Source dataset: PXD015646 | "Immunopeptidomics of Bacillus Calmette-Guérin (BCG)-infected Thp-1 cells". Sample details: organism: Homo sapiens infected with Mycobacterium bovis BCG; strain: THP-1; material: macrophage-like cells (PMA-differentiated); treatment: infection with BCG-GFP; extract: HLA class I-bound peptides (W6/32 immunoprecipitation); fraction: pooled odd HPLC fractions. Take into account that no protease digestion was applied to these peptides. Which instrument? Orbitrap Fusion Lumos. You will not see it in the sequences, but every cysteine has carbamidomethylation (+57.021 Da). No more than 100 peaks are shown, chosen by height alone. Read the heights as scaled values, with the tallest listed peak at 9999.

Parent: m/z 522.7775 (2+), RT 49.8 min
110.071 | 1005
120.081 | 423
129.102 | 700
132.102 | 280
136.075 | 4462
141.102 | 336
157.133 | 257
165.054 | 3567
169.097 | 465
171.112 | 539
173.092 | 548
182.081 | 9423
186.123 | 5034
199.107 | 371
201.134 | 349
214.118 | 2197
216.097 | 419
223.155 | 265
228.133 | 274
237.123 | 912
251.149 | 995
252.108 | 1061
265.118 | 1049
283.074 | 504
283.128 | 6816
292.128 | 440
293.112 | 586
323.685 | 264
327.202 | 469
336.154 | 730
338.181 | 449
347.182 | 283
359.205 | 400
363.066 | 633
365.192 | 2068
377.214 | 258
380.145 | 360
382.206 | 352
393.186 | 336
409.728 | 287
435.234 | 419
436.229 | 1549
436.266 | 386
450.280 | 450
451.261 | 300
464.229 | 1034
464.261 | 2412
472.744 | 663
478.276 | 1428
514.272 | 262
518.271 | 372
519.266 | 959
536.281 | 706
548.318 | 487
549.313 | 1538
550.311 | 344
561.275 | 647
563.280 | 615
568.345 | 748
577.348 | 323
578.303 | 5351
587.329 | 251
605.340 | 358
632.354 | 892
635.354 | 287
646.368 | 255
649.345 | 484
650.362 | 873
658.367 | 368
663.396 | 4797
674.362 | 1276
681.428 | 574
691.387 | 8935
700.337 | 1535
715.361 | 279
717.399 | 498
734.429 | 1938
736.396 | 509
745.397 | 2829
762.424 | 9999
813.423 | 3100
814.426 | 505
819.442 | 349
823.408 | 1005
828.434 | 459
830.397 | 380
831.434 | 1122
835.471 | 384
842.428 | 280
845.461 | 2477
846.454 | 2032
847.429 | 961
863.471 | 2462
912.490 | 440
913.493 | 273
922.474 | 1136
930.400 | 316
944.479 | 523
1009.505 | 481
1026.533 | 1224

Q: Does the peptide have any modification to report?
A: No modifications to list.

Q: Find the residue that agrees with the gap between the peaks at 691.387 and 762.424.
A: The residue matching the gap of 71.037 is alanine (A), residue mass 71.037.

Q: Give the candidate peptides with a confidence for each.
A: NVIHNLATY, 0.99

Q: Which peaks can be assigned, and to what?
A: 110.071 immonium H | 136.075 immonium Y | 173.092 AT internal | 182.081 y1 | 186.123 a2 | 214.118 b2 | 223.155 IH-CO internal | 228.133 NL internal | 251.149 IH internal | 252.108 HN internal | 265.118 y2-H2O | 283.128 y2 | 327.202 b3 | 336.154 y3-H2O | 365.192 IHN internal | 436.229 HNLA internal | 436.266 a4 | 464.261 b4 | 478.276 IHNL internal | 550.311 a5 | 561.275 b5-NH3 | 563.280 y5-H2O | 578.303 b5 | 663.396 a6 | 674.362 b6-NH3 | 691.387 b6 | 700.337 y6-H2O | 734.429 a7 | 745.397 b7-NH3 | 762.424 b7 | 813.423 y7-H2O | 814.426 y7-H2O M+1 | 831.434 y7 | 835.471 a8 | 845.461 b8-H2O | 863.471 b8 | 912.490 y8-H2O | 913.493 y8-H2O M+1

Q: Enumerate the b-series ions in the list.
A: b2, b3, b4, b5, b6, b7 and b8.

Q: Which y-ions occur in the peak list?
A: y1, y2 and y7.